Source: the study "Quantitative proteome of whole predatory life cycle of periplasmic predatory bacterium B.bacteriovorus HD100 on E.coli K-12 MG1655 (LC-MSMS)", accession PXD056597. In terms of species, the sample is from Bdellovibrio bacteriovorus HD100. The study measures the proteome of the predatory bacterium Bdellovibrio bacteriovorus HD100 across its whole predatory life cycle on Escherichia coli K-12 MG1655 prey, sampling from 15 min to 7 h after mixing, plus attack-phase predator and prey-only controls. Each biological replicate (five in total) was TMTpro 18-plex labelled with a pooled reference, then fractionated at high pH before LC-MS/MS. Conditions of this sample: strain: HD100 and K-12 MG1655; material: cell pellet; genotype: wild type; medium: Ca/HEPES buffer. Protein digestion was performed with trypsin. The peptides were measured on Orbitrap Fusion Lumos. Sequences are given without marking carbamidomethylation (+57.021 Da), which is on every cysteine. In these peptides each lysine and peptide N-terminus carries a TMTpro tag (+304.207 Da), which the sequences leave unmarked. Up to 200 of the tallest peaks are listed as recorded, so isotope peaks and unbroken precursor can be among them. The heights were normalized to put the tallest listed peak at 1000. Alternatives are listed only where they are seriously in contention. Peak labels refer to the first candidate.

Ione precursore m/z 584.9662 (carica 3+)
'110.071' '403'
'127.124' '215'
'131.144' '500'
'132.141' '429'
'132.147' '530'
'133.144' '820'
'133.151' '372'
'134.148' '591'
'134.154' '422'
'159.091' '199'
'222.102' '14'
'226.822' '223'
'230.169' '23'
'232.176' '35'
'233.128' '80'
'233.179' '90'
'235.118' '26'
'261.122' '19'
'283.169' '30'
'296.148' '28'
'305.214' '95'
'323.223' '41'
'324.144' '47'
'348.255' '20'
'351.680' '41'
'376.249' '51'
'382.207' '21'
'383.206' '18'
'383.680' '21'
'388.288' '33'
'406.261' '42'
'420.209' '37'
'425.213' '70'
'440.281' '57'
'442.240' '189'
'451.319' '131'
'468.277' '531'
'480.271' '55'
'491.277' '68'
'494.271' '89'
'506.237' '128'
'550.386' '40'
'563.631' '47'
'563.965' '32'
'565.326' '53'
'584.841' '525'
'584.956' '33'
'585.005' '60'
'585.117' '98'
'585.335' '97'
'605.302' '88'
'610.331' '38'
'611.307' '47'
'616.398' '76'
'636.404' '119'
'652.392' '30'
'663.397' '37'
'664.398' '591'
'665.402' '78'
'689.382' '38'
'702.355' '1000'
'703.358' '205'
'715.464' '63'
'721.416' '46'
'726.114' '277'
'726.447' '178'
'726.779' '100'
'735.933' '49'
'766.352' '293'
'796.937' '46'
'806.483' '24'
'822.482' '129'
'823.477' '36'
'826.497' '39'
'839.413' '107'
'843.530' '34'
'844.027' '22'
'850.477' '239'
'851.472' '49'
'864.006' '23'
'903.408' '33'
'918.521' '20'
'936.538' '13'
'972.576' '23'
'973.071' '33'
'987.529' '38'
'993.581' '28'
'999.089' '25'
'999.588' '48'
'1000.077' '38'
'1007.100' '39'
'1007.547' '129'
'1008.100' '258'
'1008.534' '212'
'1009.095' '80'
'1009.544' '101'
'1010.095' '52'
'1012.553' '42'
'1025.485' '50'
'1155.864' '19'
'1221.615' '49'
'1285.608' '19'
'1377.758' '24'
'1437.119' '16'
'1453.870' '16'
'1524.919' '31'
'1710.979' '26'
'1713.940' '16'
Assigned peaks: 110.071 = Imm-H, 127.124 = tag reporter, 131.144 = tag reporter, 132.141 = tag reporter, 132.147 = tag reporter, 133.144 = tag reporter, 133.151 = tag reporter, 134.148 = tag reporter, 134.154 = tag reporter, 159.091 = Imm-W, 305.214 = whole tag, 351.680 = y6-CH4SO²⁺, 383.206 = PVW internal, 383.680 = y6²⁺, 440.281 = a1, 442.240 = y4-CH4SO, 468.277 = b1, 494.271 = b5²⁺, 506.237 = y4, 563.631 = precursor-CH4SO³⁺, 563.965 = precursor-CH4SO³⁺ 13C, 565.326 = b2, 605.302 = y5-CH4SO, 636.404 = a3, 664.398 = b3, 665.402 = b3 13C, 702.355 = y6-CH4SO, 703.358 = y6-CH4SO 13C, 766.352 = y6, 822.482 = a4, 839.413 = y7-CH4SO, 850.477 = b4, 851.472 = b4 13C, 903.408 = y7, 987.529 = b5, 1025.485 = y8-CH4SO, 1221.615 = y10-CH4SO, 1285.608 = y10
Candidate: YPVWHPYPSM[Oxidation]R
Confidence: 0.99
Calculated mass: 1751.8778 Da | Precursor mass error: -0.6 ppm | Matched intensity: 66% | Observed mass: 1751.877 Da | Order not shown by the fragments: P6-Y7, P8-R11